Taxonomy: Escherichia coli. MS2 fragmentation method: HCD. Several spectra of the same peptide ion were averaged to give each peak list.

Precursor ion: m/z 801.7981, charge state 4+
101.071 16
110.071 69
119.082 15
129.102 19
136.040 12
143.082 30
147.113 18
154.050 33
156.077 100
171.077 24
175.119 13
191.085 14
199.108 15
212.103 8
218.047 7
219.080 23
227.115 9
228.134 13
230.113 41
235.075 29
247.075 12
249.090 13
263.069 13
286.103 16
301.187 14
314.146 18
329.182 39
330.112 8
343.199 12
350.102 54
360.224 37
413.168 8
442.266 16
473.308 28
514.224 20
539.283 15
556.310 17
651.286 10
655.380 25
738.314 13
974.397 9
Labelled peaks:
- y1 +H, 156.077
- y2 +A, 227.115
- y3 +S, 314.146
- y5 +AE, 514.224
- y6 +H, 651.286
- y7 +S, 738.314
- b2 +SM(ox), 235.075
- b3 +D, 350.102
- b2-CH4SO, 171.077
- b3-CH4SO, 286.103
- int. PEGE, 413.168
- Q immonium, 101.071
- H immonium, 110.071
Likeliest peptide: SM(ox)DMTQPEGEHSAHEGM(ox)EGM(ox)DMSHAESAH (prob. 0.25); else SM(ox)DMTQPEGEHSAHEGMEGM(ox)DM(ox)SHAESAH (prob. 0.20); else SM(ox)DMTQPEGEHSAHEGM(ox)EGMDM(ox)SHAESAH (prob. 0.15); else SM(ox)DM(ox)TQPEGEHSAHEGMEGM(ox)DMSHAESAH (prob. 0.10)